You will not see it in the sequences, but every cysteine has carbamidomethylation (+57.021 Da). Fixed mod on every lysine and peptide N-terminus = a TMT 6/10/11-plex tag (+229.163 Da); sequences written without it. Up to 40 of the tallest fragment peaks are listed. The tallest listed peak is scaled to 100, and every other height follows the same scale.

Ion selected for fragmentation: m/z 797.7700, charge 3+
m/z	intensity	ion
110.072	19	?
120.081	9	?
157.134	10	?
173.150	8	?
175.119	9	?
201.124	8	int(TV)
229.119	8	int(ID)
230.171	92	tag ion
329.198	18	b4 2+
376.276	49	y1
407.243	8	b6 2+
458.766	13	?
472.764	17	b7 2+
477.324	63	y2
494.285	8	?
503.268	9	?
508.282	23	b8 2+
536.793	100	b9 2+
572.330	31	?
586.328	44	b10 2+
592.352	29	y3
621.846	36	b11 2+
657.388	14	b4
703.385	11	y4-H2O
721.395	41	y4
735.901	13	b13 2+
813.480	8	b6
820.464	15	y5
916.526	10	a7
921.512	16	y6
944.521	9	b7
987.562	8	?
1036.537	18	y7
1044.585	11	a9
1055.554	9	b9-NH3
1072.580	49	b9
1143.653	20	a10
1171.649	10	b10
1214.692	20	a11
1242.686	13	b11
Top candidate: VRGDVGMAGVAIDTVEDTK
Probability correct: 0.99
Lower-ranked matches: none close
Calculated mass: 2390.2881 Da
Mass error: +0.0 ppm
Intensity explained: 86%
Backbone bonds with an ion: 14 of 18
Protein match: Methylmalonyl-CoA mutase, mitochondrial (Mmut, P16332)
Residues: 151-169
Protein's organism: Mus musculus
Residues whose order the peaks leave open: V1-D4, V5-G6

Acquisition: The sample originates from Mus musculus. Recorded for this sample: material: skeletal muscle. The digesting enzyme was trypsin. Which instrument? Q Exactive HF.